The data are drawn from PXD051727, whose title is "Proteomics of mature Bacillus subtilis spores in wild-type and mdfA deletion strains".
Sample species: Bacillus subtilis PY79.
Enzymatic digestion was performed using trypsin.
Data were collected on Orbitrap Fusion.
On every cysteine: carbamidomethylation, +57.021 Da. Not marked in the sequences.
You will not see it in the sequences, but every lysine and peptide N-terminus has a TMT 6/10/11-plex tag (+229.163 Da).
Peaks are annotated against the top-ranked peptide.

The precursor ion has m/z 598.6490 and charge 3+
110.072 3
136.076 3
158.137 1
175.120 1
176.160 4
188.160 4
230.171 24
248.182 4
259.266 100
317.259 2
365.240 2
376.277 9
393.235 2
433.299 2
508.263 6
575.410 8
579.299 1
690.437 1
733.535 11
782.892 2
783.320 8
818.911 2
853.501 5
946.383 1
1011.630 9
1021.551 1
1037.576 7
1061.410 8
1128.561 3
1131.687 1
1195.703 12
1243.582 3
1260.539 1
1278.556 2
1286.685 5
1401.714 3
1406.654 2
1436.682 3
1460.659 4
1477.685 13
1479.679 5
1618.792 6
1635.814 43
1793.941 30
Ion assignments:
y1: 376.277
y2: 733.535
y4: 1011.630
y6: 1286.685
y7: 1401.714
b1: 393.235
b2: 508.263
b4: 783.320
b5: 946.383
b6: 1061.410
a1: 365.240
precursor: 1793.941
Imm-Y: 136.076
intact tag: 230.171
Suggested sequence: YDCDYDKK
Assignment confidence: 99%
Also possible: nothing close
Mods: only the fixed ones
Elemental formula: C71[13C]12H127N14[15N]3O24S
Precursor mass error: -1.3 ppm
Intensity explained: 33%
Backbone bonds with an ion: 6 of 7
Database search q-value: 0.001
Protein match: Spore coat protein C (cotC, P07790)
Precursor neutral mass: 1792.925 Da
Order taken from the database: C3-D4